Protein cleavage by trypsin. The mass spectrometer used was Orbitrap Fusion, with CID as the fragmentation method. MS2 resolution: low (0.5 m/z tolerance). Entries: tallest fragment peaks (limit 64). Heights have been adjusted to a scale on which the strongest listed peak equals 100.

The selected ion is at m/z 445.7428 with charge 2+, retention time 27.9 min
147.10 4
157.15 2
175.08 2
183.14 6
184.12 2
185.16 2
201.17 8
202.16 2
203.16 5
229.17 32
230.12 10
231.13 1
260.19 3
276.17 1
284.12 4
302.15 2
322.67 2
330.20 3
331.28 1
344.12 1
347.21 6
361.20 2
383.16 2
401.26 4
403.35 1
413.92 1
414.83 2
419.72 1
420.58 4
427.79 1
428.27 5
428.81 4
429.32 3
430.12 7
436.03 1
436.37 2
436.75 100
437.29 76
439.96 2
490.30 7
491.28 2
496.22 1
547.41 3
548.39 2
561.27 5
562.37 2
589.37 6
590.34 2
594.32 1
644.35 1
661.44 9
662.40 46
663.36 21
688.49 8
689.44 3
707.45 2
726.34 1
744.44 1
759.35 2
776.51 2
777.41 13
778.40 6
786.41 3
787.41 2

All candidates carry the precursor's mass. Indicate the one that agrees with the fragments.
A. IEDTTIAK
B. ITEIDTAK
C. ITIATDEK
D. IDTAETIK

Answer: D
The b and y ion matches total 4 for A, 5 for B, 4 for C and 12 for D.

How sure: 99%
Peak labels: 436.75 [p-H2O 2+]; 662.40 [y6]; 229.17 [b2]; 663.36 [y6 13C]; 777.41 [y7]; 201.17 [a2]; 490.30 [y4]; 778.40 [y7 13C]; 561.27 [y5]; 401.26 [b4]; 147.10 [y1]; 330.20 [b3]; 260.19 [y2]; 759.35 [y7-H2O]; 491.28 [y4 13C]; 562.37 [y5 13C]